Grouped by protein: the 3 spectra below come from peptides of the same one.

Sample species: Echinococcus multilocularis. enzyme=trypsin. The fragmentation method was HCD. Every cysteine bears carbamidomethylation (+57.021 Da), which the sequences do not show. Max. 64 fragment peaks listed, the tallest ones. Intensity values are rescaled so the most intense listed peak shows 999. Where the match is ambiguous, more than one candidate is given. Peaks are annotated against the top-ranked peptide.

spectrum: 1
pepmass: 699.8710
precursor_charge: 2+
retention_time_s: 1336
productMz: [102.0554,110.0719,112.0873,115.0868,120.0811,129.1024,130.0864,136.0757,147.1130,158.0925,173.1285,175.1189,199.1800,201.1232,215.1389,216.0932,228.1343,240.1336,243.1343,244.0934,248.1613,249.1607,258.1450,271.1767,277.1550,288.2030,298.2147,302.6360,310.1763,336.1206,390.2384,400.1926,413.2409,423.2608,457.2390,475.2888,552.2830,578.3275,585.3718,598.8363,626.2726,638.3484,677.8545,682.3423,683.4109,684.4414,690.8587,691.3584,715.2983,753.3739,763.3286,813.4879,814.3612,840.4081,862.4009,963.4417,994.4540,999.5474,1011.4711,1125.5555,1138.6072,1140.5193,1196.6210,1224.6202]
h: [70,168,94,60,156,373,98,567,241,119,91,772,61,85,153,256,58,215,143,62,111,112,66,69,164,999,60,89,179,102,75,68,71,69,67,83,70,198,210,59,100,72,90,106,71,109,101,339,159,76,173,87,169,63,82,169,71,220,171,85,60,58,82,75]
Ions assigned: 175.1189 -> y(1), 691.3584 -> precursor-NH3 2+, 999.5474 -> y(9), 585.3718 -> y(5), 578.3275 -> y(10) 2+, 814.3612 -> b(7), 715.2983 -> b(6), 158.0925 -> y(1)-NH3, 684.4414 -> y(6), 690.8587 -> precursor-H2O 2+, 112.0873 -> imm. R-NH3, 813.4879 -> y(7), 1125.5555 -> b(10), 1196.6210 -> a(11), 1224.6202 -> b(11), 994.4540 -> b(9)-H2O, 102.0554 -> imm. E, 400.1926 -> b(3), 244.0934 -> b(2), 1138.6072 -> y(10)-NH3
Possible sequences:
- NERGEEVPTLVR | 99%
Another precursor seems to contribute: GSLEGNSDYNLTK, charge 2, m/z 699.33; its peaks: 147.1130 -> y(1), 248.1613 -> y(2), 258.1450 -> b(3), 475.2888 -> y(4), 638.3484 -> y(5), 753.3739 -> y(6), 840.4081 -> y(7), 1011.4711 -> y(9), 1140.5193 -> y(10)

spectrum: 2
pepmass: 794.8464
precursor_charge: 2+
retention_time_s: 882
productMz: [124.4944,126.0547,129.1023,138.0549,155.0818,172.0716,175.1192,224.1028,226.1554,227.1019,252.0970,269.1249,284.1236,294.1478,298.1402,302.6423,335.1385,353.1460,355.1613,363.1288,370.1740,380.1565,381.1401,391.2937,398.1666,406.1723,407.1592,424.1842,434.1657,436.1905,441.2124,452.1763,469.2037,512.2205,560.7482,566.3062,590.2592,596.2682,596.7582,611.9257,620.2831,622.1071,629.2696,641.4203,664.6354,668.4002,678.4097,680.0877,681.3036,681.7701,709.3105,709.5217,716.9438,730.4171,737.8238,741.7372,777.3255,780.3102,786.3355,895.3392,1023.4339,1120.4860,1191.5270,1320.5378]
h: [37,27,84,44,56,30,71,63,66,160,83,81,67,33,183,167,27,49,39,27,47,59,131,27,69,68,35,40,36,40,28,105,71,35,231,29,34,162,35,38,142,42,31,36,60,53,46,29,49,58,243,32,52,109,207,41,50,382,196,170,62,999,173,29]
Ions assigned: 1120.4860 -> y(9), 780.3102 -> y(6), 709.3105 -> y(12) 2+, 560.7482 -> y(9) 2+, 737.8238 -> y(13) 2+, 786.3355 -> precursor-NH3 2+, 298.1402 -> internal PEA, 1191.5270 -> y(10), 895.3392 -> y(7), 596.2682 -> y(10) 2+, 227.1019 -> internal PE, 620.2831 -> y(5), 381.1401 -> b(4)-NH3, 452.1763 -> b(5)-NH3, 252.0970 -> b(3)-NH3, 269.1249 -> b(3), 469.2037 -> b(5), 175.1192 -> y(1), 398.1666 -> b(4), 284.1236 -> internal GPE, 226.1554 -> internal PK, 1023.4339 -> y(8), 380.1565 -> b(4)-H2O, 155.0818 -> internal GP, 370.1740 -> a(4), 436.1905 -> y(3), 355.1613 -> internal GPEA, 512.2205 -> y(8) 2+, 172.0716 -> b(2), 441.2124 -> a(5)
Possible sequences:
- NGPEAPKDCPSTCR | 99%

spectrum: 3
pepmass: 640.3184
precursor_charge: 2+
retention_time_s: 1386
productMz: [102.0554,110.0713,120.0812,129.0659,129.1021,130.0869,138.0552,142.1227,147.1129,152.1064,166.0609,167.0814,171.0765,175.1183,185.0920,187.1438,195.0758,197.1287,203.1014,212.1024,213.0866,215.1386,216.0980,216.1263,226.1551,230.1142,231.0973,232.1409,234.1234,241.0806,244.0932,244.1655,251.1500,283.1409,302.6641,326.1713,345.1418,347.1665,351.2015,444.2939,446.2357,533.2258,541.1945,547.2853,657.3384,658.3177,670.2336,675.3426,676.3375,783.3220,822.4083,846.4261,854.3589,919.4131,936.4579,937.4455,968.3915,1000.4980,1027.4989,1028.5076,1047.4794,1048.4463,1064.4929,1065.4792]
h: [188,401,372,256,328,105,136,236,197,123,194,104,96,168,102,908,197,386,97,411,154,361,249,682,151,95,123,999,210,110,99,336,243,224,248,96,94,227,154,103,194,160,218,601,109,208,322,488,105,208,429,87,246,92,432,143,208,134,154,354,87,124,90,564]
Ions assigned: 232.1409 -> y(2), 187.1438 -> a(2), 547.2853 -> y(5), 1065.4792 -> y(9), 675.3426 -> y(6), 936.4579 -> y(8), 822.4083 -> y(7), 212.1024 -> internal QT-H2O, 197.1287 -> b(2)-H2O, 120.0812 -> imm. F, 215.1386 -> b(2), 216.0980 -> internal EN-CO, 347.1665 -> y(3), 658.3177 -> y(6)-NH3, 446.2357 -> y(4), 102.0554 -> imm. E, 175.1183 -> y(1), 213.0866 -> internal TE-H2O, 231.0973 -> internal TE, 657.3384 -> y(6)-H2O, 244.0932 -> internal EN, 203.1014 -> internal TE-CO, 326.1713 -> b(3)-H2O, 230.1142 -> internal QT, 345.1418 -> internal TEN, 919.4131 -> y(8)-NH3, 1047.4794 -> y(9)-H2O
Possible sequences:
- LTENFQTVDGR | 99%

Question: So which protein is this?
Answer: UDP-N-acetylglucosamine diphosphorylase (EmuJ_000774100, A0A068Y6L6).

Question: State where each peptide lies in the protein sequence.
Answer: LTENFQTVDGR (53-63), NGPEAPKDCPSTCR (429-442), NERGEEVPTLVR (500-511).

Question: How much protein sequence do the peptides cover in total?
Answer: 37 of 553 residues; coverage 7%.